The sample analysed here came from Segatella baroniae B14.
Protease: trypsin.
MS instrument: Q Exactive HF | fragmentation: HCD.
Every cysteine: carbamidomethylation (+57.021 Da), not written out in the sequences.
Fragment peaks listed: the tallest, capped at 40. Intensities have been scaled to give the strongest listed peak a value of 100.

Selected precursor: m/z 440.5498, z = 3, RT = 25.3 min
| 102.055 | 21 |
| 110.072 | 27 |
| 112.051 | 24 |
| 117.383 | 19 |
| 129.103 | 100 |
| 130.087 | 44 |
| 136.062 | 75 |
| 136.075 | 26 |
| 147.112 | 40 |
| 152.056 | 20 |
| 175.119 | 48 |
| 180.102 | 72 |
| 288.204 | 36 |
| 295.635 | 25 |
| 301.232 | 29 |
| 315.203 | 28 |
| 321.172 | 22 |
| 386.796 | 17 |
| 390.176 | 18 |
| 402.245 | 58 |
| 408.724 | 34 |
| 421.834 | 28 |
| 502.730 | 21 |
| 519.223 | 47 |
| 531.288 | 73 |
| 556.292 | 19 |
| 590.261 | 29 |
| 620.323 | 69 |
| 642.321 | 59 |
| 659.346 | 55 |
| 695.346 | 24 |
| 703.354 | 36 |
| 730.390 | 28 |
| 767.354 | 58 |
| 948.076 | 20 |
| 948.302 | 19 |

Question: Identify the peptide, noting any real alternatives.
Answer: KNM(ox)EAAQENLR
ID confidence: 0.99

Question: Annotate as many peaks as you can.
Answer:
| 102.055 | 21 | immonium E
| 110.072 | 27 | unassigned
| 112.051 | 24 | unassigned
| 117.383 | 19 | unassigned
| 129.103 | 100 | unassigned
| 130.087 | 44 | unassigned
| 136.062 | 75 | unassigned
| 136.075 | 26 | unassigned
| 147.112 | 40 | unassigned
| 152.056 | 20 | unassigned
| 175.119 | 48 | y1
| 180.102 | 72 | unassigned
| 288.204 | 36 | y2
| 295.635 | 25 | b5^2+
| 301.232 | 29 | unassigned
| 315.203 | 28 | unassigned
| 321.172 | 22 | y5-H2O^2+
| 386.796 | 17 | unassigned
| 390.176 | 18 | b3
| 402.245 | 58 | y3
| 408.724 | 34 | unassigned
| 421.834 | 28 | unassigned
| 502.730 | 21 | unassigned
| 519.223 | 47 | b4
| 531.288 | 73 | y4
| 556.292 | 19 | unassigned
| 590.261 | 29 | b5
| 620.323 | 69 | unassigned
| 642.321 | 59 | y5-NH3
| 659.346 | 55 | y5
| 695.346 | 24 | unassigned
| 703.354 | 36 | unassigned
| 730.390 | 28 | y6
| 767.354 | 58 | unassigned
| 948.076 | 20 | unassigned
| 948.302 | 19 | unassigned

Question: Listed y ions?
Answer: y1, y2, y3, y4, y5 and y6.

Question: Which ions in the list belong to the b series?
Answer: b3, b4 and b5.

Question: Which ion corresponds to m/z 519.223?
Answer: The peak at m/z 519.223 is b4: the first 4 residues (KNME), charge 1+.

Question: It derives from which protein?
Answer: Putative outer membrane efflux protein (PBR_2034, D8DWK0), residues 437 to 447.